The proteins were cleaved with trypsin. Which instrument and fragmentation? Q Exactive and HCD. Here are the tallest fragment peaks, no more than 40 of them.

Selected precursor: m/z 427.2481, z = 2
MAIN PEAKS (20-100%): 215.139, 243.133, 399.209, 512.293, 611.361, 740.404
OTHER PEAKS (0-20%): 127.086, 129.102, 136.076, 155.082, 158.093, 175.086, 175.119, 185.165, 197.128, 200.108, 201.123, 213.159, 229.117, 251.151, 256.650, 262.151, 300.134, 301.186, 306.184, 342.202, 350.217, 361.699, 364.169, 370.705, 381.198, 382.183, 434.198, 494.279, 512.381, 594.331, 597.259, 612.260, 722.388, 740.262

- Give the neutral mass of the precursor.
  852.482 Da [(m/z − 1.00728) × 2].

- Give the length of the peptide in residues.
  7 residues long.

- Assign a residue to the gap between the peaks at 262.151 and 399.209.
  The match is histidine (H): gap 137.058, residue mass 137.059.

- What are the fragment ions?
  - y1, 175.119
- y2, 262.151
- y3, 399.209
- y4, 512.293
- y4++, 256.650
- y5, 611.361
- y5++, 306.184
- y6, 740.404
- y6++, 370.705
- b2, 243.133
- b3, 342.202
- y1-NH3, 158.093
- y3-H2O, 381.198
- y3-NH3, 382.183
- y4-H2O, 494.279
- y5-NH3, 594.331
- y6-H2O, 722.388
- y6-H2O++, 361.699
- a2, 215.139
- VI-CO internal, 185.165
- EV-CO internal, 201.123
- VI internal, 213.159
- EV internal, 229.117
- IH internal, 251.151
- VIH internal, 350.217

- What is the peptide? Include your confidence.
  LEVIHSR (0.99)

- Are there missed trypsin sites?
  There are none.

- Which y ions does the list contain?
  y1, y2, y3, y4, y5 and y6.

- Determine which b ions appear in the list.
  b2 and b3.

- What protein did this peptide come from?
  Chlorophyll a-b binding protein 2.4, chloroplastic (LHCB2.4, Q9XF87), residues 98 to 104; it is shared, with other genes numbering 17.